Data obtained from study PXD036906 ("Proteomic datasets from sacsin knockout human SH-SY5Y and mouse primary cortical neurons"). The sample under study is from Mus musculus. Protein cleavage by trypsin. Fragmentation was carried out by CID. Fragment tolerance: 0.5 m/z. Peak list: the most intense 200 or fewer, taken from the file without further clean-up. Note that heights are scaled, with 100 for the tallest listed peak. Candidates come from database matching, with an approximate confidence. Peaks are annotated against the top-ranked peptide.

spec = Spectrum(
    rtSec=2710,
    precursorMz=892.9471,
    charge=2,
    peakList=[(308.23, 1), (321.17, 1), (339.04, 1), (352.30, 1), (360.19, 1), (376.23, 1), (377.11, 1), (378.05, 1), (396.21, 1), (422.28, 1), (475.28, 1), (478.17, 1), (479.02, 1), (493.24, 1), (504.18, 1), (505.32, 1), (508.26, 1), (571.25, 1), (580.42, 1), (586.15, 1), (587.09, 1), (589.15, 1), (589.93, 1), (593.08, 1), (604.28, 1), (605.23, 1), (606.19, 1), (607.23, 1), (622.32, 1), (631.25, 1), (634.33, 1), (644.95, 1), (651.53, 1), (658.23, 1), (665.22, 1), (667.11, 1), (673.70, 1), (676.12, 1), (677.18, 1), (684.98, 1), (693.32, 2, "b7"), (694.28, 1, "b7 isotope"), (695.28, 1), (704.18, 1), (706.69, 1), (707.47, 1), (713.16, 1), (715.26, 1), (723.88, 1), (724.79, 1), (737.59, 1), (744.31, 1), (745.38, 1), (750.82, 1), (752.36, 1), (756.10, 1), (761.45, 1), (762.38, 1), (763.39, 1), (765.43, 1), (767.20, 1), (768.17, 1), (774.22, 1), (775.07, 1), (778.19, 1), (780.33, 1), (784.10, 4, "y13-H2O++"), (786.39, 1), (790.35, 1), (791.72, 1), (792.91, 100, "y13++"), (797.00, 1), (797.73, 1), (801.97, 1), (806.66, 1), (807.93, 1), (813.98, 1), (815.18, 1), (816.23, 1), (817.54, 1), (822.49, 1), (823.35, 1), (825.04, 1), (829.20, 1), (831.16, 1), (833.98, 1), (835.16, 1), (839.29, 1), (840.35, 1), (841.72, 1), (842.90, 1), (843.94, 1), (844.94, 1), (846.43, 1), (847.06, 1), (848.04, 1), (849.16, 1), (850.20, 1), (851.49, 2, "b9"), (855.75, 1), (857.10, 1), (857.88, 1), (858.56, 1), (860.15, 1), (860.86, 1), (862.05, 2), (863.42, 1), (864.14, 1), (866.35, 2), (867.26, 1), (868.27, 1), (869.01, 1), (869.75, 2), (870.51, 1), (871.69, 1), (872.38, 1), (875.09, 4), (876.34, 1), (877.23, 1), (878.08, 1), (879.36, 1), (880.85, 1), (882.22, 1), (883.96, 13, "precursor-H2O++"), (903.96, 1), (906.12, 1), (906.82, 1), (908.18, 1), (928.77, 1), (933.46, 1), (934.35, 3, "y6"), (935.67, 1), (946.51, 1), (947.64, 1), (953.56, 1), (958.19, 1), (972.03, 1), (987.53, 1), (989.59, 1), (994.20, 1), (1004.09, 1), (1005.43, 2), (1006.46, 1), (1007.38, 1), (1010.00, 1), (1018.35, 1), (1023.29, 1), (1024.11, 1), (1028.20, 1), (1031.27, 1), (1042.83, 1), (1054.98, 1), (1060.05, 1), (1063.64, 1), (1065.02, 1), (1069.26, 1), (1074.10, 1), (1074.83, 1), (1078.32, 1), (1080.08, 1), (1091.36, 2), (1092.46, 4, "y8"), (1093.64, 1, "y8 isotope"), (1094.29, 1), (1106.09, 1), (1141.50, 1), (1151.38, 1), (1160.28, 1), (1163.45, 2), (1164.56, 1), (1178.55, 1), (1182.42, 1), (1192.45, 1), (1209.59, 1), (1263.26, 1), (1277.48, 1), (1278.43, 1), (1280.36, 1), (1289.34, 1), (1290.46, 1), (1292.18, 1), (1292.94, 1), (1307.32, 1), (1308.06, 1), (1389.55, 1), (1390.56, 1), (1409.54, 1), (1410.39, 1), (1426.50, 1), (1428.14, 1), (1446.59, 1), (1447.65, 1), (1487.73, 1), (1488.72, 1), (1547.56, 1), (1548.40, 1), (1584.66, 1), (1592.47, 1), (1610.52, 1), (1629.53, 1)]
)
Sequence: AEPPLNASAGDQEEK[TMT6plex] (confident, 99%)
Calculated monoisotopic mass: 1783.8791 Da | Error: +0.3 ppm | Share of listed intensity explained: 65% | Backbone bonds with an ion: 3 of 14 | From protein: Hypoxia up-regulated protein 1 (Hyou1, Q9JKR6) | Taxon: Mus musculus